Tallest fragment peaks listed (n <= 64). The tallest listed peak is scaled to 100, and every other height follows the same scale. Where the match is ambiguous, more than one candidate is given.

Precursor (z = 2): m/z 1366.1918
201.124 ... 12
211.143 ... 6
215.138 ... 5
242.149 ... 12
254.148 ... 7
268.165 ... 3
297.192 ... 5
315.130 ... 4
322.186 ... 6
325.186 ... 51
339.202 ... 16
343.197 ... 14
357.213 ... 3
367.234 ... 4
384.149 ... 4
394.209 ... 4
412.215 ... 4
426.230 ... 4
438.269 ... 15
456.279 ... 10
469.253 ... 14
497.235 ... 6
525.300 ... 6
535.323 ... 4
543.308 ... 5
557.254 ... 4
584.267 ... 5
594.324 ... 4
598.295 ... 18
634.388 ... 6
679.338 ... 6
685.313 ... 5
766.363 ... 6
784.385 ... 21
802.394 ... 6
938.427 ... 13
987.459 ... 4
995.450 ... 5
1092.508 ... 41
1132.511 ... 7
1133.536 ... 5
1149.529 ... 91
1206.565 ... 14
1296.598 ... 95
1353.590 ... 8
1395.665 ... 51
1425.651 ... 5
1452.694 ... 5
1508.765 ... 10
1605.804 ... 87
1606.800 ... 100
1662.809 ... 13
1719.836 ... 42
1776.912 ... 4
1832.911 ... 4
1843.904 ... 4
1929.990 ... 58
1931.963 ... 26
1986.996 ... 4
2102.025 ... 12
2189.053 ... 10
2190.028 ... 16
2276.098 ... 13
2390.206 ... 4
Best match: AAVTLSSD[Carbamidomethyl]PINPIVFGPGPNEEFFR (confidence 90%)
Elemental formula: C125H187N31O38
Monoisotopic mass: 2730.3653 Da
Mass error: +1.4 ppm
Matched intensity: 82%
Cleavages seen: 19 of 24
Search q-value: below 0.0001
From protein: Uncharacterized protein (PHATRDRAFT_44488, B7FUA4)
Species: Phaeodactylum tricornutum
Neutral mass: 2730.369 Da
Interpreted peaks:
322.19  y2
469.25  y3
598.30  y4
938.43  y7
995.45  y8
1092.51  y9
1149.53  y10
1296.60  y11
1395.67  y12
1508.77  y13
1605.80  y14
1719.84  y15
1832.91  y16
1929.99  y17
2102.03  y18
2189.05  y19
2276.10  y20
242.15  b3
343.20  b4
456.28  b5
543.31  b6
802.39  b8
1132.51  y10-NH3
325.19  b4-H2O
438.27  b5-H2O
525.30  b6-H2O
784.39  b8-H2O
1776.91  b18-NH3
1987.00  b20-H2O
201.12  internal VT
211.14  internal PI
215.14  internal TL
497.24  internal D[Carbamidomethyl]PIN
535.32  internal PINPI
634.39  internal PINPIV
1606.80  y14 iso1

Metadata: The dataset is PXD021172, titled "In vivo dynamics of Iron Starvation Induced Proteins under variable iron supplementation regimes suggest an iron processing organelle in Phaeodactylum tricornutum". Source organism: Phaeodactylum tricornutum. Sample details: material: cells. Proteolysis: trypsin. MS/MS acquired on Q Exactive Plus.